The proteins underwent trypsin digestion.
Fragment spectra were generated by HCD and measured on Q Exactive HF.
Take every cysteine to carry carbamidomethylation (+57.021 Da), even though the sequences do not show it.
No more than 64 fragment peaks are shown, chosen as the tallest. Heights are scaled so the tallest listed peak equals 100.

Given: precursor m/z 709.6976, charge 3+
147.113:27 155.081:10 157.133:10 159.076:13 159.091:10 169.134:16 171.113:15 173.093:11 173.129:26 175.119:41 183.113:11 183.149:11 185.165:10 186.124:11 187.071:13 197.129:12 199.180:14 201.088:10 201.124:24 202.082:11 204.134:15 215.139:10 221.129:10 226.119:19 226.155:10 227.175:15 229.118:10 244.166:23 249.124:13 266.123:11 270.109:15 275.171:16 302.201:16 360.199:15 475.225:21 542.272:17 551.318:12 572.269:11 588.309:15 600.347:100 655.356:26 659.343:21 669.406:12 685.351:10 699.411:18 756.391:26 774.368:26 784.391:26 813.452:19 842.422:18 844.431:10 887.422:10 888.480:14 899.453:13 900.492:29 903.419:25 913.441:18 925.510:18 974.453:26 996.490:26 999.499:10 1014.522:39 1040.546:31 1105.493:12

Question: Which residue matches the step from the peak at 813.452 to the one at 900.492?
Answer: Measured gap 87.040 versus residue mass 87.032: a match to serine (S).

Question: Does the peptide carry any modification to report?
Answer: None to report.

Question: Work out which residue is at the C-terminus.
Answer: Arginine [R].

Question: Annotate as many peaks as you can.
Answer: 175.119 (y1); 600.347 (y5); 699.411 (y6); 813.452 (y7); 900.492 (y8); 1014.522 (y9); 266.123 (b2); 542.272 (b4); 655.356 (b5); 784.391 (b6); 913.441 (b7); 996.490 (b8-H2O)

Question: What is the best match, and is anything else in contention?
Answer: HQLYIEETVNSNVPTNLR, confident

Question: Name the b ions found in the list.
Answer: b2, b4, b5, b6 and b7.

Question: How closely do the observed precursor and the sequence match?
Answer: -2.2 ppm, based on a calculated m/z of 709.6992.

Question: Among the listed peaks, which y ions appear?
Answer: y1, y5, y6, y7, y8 and y9.